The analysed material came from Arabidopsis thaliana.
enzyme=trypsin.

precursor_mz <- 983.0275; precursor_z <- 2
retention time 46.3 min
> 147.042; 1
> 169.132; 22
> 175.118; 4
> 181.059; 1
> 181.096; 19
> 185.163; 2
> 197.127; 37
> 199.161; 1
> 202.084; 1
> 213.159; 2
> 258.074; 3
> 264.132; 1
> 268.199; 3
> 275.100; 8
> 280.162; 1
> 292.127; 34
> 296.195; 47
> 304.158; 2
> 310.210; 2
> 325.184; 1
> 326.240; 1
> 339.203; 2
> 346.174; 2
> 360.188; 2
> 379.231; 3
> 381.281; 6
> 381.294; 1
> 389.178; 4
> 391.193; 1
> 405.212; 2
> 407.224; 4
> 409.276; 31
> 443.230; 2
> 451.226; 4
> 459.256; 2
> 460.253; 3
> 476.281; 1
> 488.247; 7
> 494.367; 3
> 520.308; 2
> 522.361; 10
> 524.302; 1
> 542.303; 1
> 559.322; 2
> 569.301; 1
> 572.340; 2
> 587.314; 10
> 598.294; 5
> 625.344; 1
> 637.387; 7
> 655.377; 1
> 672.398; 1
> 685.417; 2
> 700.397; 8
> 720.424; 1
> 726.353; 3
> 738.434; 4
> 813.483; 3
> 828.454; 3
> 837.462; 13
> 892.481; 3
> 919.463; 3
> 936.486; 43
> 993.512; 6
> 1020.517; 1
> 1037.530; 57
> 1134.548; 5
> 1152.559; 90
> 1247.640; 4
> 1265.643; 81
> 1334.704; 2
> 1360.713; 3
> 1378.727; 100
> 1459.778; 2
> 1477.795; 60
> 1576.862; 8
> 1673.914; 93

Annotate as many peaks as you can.
175.118 = y1 +R, 304.158 = y2 +E, 451.226 = y3 +F, 598.294 = y4 +F, 726.353 = y5 +Q, 936.486 = y7 +PL, 1037.530 = y8 +T, 1152.559 = y9 +D, 1265.643 = y10 +I, 1378.727 = y11 +L, 1477.795 = y12 +V, 1576.862 = y13 +V, 1673.914 = y14 +P, 837.462 = y14^2, 292.127 = b2 +YQ, 389.178 = b3 +P, 488.247 = b4 +V, 587.314 = b5 +V, 700.397 = b6 +L, 813.483 = b7 +I, 919.463 = y7-17, 1134.548 = y9-18, 1247.640 = y10-18, 1360.713 = y11-18, 1459.778 = y12-18, 828.454 = y14-18^2, 892.481 = y15-18^2, 275.100 = b2-17, 569.301 = b5-18, 264.132 = a2, 460.253 = a4, 559.322 = a5, 672.398 = a6, 169.132 = PV-28 internal, 185.163 = VL-28 internal, 197.127 = PV internal, 213.159 = VL internal, 296.195 = PVV internal, 325.184 = QPV internal, 326.240 = VLI internal, 339.203 = PLQ internal, 409.276 = PVVL internal, 522.361 = PVVLI internal, 637.387 = PVVLID internal

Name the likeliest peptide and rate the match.
YQPVVLIDTPLQFFER
Conf.: 99%

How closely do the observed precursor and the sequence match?
The error is -0.2 ppm relative to the theoretical m/z of 983.0277.

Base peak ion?
m/z 1378.727: y11, the last 11 residues (LIDTPLQFFER), charge 1+.

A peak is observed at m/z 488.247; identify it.
What appears at m/z 488.247 is b4, namely the first 4 residues (YQPV), charge 1+.

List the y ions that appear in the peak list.
y1, y2, y3, y4, y5, y7, y8, y9, y10, y11, y12, y13 and y14.